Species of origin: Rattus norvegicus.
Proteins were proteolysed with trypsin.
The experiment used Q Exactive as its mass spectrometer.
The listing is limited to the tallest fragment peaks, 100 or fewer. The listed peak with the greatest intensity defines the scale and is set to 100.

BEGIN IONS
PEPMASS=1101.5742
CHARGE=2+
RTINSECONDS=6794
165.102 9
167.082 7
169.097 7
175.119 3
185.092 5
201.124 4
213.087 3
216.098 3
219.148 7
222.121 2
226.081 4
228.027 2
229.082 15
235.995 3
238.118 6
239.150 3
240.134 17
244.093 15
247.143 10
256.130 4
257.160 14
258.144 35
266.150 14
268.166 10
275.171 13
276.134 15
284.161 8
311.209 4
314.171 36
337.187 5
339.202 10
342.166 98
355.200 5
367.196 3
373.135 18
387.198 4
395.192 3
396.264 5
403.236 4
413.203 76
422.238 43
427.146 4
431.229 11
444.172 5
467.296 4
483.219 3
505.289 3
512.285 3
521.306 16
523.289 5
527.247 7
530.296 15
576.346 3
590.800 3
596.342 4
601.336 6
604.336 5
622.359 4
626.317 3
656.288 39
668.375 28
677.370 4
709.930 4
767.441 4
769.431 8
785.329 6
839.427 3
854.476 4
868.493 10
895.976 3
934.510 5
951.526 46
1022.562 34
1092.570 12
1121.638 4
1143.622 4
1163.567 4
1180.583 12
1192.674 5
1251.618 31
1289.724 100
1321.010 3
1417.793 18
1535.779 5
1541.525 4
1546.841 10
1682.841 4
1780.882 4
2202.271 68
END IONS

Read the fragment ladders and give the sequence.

Neutral mass 2201.134 Da (precursor m/z 1101.5742, 2+).

y series | from C-terminus | start H2O + H+ (19.018):
y2 275.171: +256.153 = a gap (could be K + Q, in either order)
y3 422.238: +147.067 = F
y4 521.306: +99.068 = V
y5 668.375: +147.069 = F
y6 767.441: +99.066 = V
y7 854.476: +87.035 = S
y8 951.526: +97.050 = P
y9 1022.562: +71.036 = A
y10 1121.638: +99.076 = V
y11 1192.674: +71.036 = A
y12 1289.724: +97.050 = P
Step from the final y ion to the whole peptide (MH+): 912.42 = a stretch that the mass alone does not identify

Reading from the N-terminal end, the b series starts at a proton (1.007):
b2 229.082: +228.075 = a gap (could be M + P, or N + N, in either order)
b3 342.166: +113.084 = L/I
b4 413.203: +71.037 = A
b5 527.247: +114.044 = N
b6 656.288: +129.041 = E
b7 785.329: +129.041 = E
b 1180.583: +395.254 = a stretch that the mass alone does not identify
b 1251.618: +71.035 = A

Across the two ladders, b 785.329 to the complement of y 1289.724: 128.10 = K

Putting the steps together: [228.075 Da]LANEEKPAVAPSVFVF[256.153 Da]. This is not a full sequence. L stands for leucine or isoleucine, which have the same mass.

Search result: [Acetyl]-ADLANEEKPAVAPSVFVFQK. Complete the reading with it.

228.075 = [Acetyl]-AD (calculated 228.075)
256.153 = QK (calculated 256.154)
The peptide's calculated mass is 2201.137 Da.

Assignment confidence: 0.99
Interpreted peaks: 1289.724 is y12 | 342.166 is b3 | 413.203 is b4 | 951.526 is y8 | 422.238 is y3 | 656.288 is b6 | 314.171 is a3 | 258.144 is y2-NH3 | 1022.562 is y9 | 1251.618 is b12 | 668.375 is y5 | 373.135 is internal NEE | 521.306 is y4 | 530.296 is internal PSVFV | 244.093 is internal NE | 229.082 is b2 | 276.134 is internal FQ | 257.160 is y2-H2O | 266.150 is internal PSV-H2O | 275.171 is y2 | 1180.583 is b11 | 1092.570 is precursor-H2O^2 | 431.229 is internal PSVF | 339.202 is internal PAVA | 268.166 is internal PAV | 1546.841 is y14 | 247.143 is internal VF | 284.161 is internal PSV | 219.148 is internal VF-CO | 527.247 is b5 | 169.097 is internal PA | 167.082 is internal PS-H2O | 785.329 is b7 | 238.118 is internal APS-H2O | 355.200 is internal EKP | 337.187 is internal EKP-H2O | 444.172 is internal ANEE | 934.510 is y8-NH3 | 1192.674 is y11 | 185.092 is internal PS | 523.289 is internal PAVAPS | 226.081 is internal NE-H2O | 256.130 is internal APS | 1780.882 is b17 | 854.476 is y7 | 767.441 is y6 | 1121.638 is y10 | 1163.567 is b11-NH3 | 590.800 is b11^2 | 395.192 is b4-H2O | 626.317 is b12^2 | 216.098 is internal NE-CO